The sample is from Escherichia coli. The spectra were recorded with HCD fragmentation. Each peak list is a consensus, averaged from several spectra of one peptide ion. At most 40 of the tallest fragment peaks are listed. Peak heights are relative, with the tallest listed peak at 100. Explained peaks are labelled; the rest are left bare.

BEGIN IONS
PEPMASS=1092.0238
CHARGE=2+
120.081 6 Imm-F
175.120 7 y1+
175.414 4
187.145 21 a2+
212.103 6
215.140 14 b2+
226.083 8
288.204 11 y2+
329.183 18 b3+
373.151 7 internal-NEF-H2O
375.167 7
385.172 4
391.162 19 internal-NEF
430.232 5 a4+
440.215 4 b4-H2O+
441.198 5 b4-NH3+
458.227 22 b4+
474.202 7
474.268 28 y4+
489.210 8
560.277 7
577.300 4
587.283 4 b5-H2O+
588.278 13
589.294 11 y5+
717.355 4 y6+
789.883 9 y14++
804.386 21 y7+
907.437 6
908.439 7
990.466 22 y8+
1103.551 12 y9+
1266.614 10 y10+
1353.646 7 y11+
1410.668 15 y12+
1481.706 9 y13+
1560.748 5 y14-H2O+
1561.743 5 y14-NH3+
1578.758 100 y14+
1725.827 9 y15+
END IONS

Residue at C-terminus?
R, arginine.

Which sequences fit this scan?
TINEFPAGSYLWSQDGEIR
Conf.: 0.99

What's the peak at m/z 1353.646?
m/z 1353.646 is y11+: the last 11 residues (SYLWSQDGEIR), charge 1+.

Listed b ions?
b2, b3 and b4.